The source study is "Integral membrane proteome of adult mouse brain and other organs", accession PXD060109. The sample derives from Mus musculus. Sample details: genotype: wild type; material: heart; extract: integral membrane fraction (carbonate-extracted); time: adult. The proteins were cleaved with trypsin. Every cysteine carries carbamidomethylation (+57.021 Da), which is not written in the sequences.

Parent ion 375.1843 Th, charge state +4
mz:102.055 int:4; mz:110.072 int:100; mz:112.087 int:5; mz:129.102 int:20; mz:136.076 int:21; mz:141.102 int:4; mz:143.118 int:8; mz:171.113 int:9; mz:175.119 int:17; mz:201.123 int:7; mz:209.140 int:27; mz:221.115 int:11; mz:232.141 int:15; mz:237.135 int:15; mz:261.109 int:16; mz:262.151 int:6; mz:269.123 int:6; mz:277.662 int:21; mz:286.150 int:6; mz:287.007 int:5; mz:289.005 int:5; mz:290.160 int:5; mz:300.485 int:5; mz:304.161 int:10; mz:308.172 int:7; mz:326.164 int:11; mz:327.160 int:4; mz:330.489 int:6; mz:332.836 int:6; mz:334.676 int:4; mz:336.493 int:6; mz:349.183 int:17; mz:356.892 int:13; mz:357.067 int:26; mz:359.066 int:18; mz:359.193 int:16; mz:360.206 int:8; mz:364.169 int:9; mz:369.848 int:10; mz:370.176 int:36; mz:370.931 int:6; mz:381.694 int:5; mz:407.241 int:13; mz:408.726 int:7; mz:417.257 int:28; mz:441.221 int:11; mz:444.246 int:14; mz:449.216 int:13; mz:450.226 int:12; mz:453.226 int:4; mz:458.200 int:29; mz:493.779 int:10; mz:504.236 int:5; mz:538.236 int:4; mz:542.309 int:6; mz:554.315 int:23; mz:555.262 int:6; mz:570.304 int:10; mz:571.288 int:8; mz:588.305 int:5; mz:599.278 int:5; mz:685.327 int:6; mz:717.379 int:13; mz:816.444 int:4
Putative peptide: ERPTDHRDAASSR 0.99
Mods: none
Elemental formula: C58H96N24O23
Theoretical neutral mass: 1496.7080 Da
Mass error: +0.1 ppm
Species: Mus musculus
Order taken from the database: E1-R2, P3-D5, R7-D8
Peak identities: a1 102.055, imm. H 110.072, imm. R-NH3 112.087, y1 175.119, y2 262.151, b2-NH3 269.123, b2 286.150, y8^3 300.485, b8^3 336.493, y3 349.183, prec-NH3^4 370.931, y7^2 381.694, y8-H2O^2 441.221, y8^2 450.226, b8^2 504.236, b5 599.278